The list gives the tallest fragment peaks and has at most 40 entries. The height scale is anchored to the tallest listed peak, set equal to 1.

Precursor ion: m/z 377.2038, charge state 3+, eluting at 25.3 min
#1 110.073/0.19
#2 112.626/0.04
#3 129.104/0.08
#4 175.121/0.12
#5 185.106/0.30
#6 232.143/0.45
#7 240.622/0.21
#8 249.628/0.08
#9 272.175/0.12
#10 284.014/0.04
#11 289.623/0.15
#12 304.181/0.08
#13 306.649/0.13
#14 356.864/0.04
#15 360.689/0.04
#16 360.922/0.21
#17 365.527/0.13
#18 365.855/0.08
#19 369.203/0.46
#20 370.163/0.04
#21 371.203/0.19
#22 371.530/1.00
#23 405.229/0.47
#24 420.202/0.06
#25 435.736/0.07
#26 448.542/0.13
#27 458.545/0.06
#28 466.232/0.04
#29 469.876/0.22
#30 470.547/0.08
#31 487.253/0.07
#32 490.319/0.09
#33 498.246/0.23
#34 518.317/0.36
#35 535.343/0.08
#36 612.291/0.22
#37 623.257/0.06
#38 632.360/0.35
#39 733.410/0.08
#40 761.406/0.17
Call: RFTLNEHGR (confidence 0.99)
PTMs: none; Chemical formula: C48H76N18O14; Error: +9.5 ppm; Intensity explained: 75%; Source protein: Zinc finger protein 517 (ZNF517, Q6ZMY9); Location: 301-309; Residues the ladder does not order: none
Ions assigned:
#1 110.073/0.19 "imm. H"
#2 112.626/0.04 "unassigned"
#3 129.104/0.08 "unassigned"
#4 175.121/0.12 "y1+"
#5 185.106/0.30 "y3++"
#6 232.143/0.45 "y2+"
#7 240.622/0.21 "y4-H2O++"
#8 249.628/0.08 "y4++"
#9 272.175/0.12 "unassigned"
#10 284.014/0.04 "unassigned"
#11 289.623/0.15 "unassigned"
#12 304.181/0.08 "b2+"
#13 306.649/0.13 "y5++"
#14 356.864/0.04 "unassigned"
#15 360.689/0.04 "unassigned"
#16 360.922/0.21 "unassigned"
#17 365.527/0.13 "unassigned"
#18 365.855/0.08 "unassigned"
#19 369.203/0.46 "y3+"
#20 370.163/0.04 "unassigned"
#21 371.203/0.19 "precursor-H2O+++"
#22 371.530/1.00 "precursor-NH3+++"
#23 405.229/0.47 "b3+"
#24 420.202/0.06 "unassigned"
#25 435.736/0.07 "unassigned"
#26 448.542/0.13 "unassigned"
#27 458.545/0.06 "unassigned"
#28 466.232/0.04 "unassigned"
#29 469.876/0.22 "unassigned"
#30 470.547/0.08 "unassigned"
#31 487.253/0.07 "y8++"
#32 490.319/0.09 "a4+"
#33 498.246/0.23 "y4+"
#34 518.317/0.36 "b4+"
#35 535.343/0.08 "unassigned"
#36 612.291/0.22 "y5+"
#37 623.257/0.06 "unassigned"
#38 632.360/0.35 "b5+"
#39 733.410/0.08 "a6+"
#40 761.406/0.17 "b6+"

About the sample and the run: Material from Homo sapiens was analysed. Proteolytic enzyme: trypsin. The fragments were produced by HCD.